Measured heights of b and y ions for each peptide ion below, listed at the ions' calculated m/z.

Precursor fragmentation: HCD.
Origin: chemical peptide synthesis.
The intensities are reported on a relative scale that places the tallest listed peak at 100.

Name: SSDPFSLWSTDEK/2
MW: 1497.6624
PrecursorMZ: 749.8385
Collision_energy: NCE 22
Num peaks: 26
147.113 3 y1
175.071 6 b2
276.155 6 y2
290.098 18 b3
387.151 4 b4
391.182 4 y3
492.230 6 y4
534.219 8 b5
556.767 1 y9^2
579.262 25 y5
605.293 100 y10^2
621.251 8 b6
662.806 41 y11^2
706.322 3 y12^2
734.336 22 b7
765.341 39 y6
878.425 15 y7
920.415 15 b8
965.457 23 y8
1007.447 3 b9
1108.495 1 b10
1112.526 7 y9
1209.579 35 y10
1223.521 2 b11
1324.606 8 y11
1352.564 2 b12

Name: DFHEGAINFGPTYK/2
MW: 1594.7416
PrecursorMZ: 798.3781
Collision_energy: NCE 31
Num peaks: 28
147.113 15 y1
263.103 1 b2
310.176 30 y2
400.162 100 b3
411.224 6 y3
442.698 1 b8^2
508.277 36 y4
516.233 1 b9^2
529.204 34 b4
544.743 2 b10^2
565.298 48 y5
586.226 17 b5
657.263 32 b6
667.330 83 y12^2
712.366 25 y6
740.865 12 y13^2
770.347 16 b7
826.409 35 y7
884.390 15 b8
939.493 19 y8
1010.531 11 y9
1031.458 10 b9
1067.552 73 y10
1088.480 13 b10
1196.595 51 y11
1286.580 2 b12
1333.654 4 y12
1449.643 1 b13

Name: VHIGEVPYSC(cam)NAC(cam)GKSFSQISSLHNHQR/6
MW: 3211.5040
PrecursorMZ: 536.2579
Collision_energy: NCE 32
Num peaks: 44
175.119 8 y1
237.135 15 b2
268.645 1 b5^2
277.643 1 y4^2
303.178 3 y2
326.834 1 y8^3
346.173 7 y5^2
350.219 8 b3
364.528 1 y9^3
366.706 2 b7^2
402.715 3 y6^2
407.240 3 b4
436.225 1 y11^3
440.236 4 y3
446.231 6 y7^2
448.237 1 b8^2
489.747 26 y8^2
491.753 1 b9^2
536.283 100 b5
546.289 9 y9^2
554.279 8 y4
556.957 1 y14^3
571.769 1 b10^2
575.964 1 y15^3
610.318 1 y10^2
629.308 5 y16^3
635.351 17 b6
652.987 1 y17^3
653.834 2 y11^2
664.309 1 b12^2
691.001 2 y18^3
691.338 8 y5
727.368 2 y12^2
744.345 2 y19^3
770.884 3 y13^2
773.355 3 y20^3
804.422 1 y6
863.443 1 y15^2
891.454 2 y7
895.467 1 b8
943.458 1 y16^2
978.486 2 y8
982.499 1 b9
1091.570 1 y9

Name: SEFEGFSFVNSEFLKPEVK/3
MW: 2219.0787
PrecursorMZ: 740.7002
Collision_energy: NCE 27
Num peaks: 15
147.113 15 y1
217.082 71 b2
246.181 15 y2
364.150 18 b3
472.277 39 y4
595.824 7 y10^2
600.372 13 y5
645.359 11 y11^2
718.893 28 y12^2
762.409 49 y13^2
835.943 20 y14^2
860.524 12 y7
864.454 100 y15^2
928.975 57 y16^2
1002.509 51 y17^2

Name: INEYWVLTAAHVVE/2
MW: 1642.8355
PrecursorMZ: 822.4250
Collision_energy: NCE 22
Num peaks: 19
148.060 37 y1
228.134 39 b2
247.129 31 y2
357.177 60 b3
483.256 26 y4
520.240 48 b4
554.293 24 y5
625.330 37 y6
699.364 92 b12^2
706.320 36 b5
726.378 88 y7
748.898 80 b13^2
805.388 65 b6
839.462 100 y8
918.472 38 b7
938.531 83 y9
1287.673 37 y11
1397.721 20 b12
1416.716 19 y12

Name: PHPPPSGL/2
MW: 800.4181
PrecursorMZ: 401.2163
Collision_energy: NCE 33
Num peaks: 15
132.102 100 y1
189.123 72 y2
215.116 3 b4^2
235.119 96 b2
263.642 2 b5^2
276.155 6 y3
307.158 2 b6^2
332.172 24 b3
373.208 17 y4
429.224 75 b4
470.261 35 y5
526.277 3 b5
567.314 19 y6
613.309 8 b6
670.331 42 b7

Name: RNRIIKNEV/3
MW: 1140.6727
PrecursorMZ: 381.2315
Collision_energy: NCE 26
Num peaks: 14
118.086 23 y1
214.130 8 b3^2
247.129 1 y2
270.672 5 b4^2
327.214 38 b5^2
361.172 1 y3
391.261 33 b6^2
427.252 1 b3
448.283 48 b7^2
489.267 2 y4
493.293 2 y8^2
512.804 100 b8^2
602.351 1 y5
715.435 2 y6

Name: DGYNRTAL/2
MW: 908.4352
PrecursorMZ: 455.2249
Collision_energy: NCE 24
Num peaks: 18
132.102 66 y1
173.056 22 b2
203.139 27 y2
303.635 1 b5^2
304.187 6 y3
336.119 8 b3
354.159 16 b6^2
369.201 40 y6^2
389.678 40 b7^2
397.711 7 y7^2
450.162 3 b4
460.288 24 y4
574.331 100 y5
606.263 18 b5
707.311 31 b6
737.394 46 y6
778.348 83 b7
794.416 23 y7

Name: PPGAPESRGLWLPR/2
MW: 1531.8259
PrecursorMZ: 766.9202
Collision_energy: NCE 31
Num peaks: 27
175.119 26 y1
195.113 5 b2
252.134 4 b3
272.172 34 y2
323.171 34 b4
385.256 10 y3
492.791 15 y8^2
549.267 21 b6
571.335 3 y4
574.796 4 b11^2
605.838 23 y10^2
631.338 21 b12^2
641.357 8 y11^2
669.867 51 y12^2
679.864 14 b13^2
718.394 100 y13^2
741.441 17 y6
792.400 10 b8
849.421 4 b9
962.505 4 b10
984.574 22 y8
1148.585 8 b11
1210.669 8 y10
1261.669 22 b12
1338.728 5 y12
1358.722 10 b13
1435.781 6 y13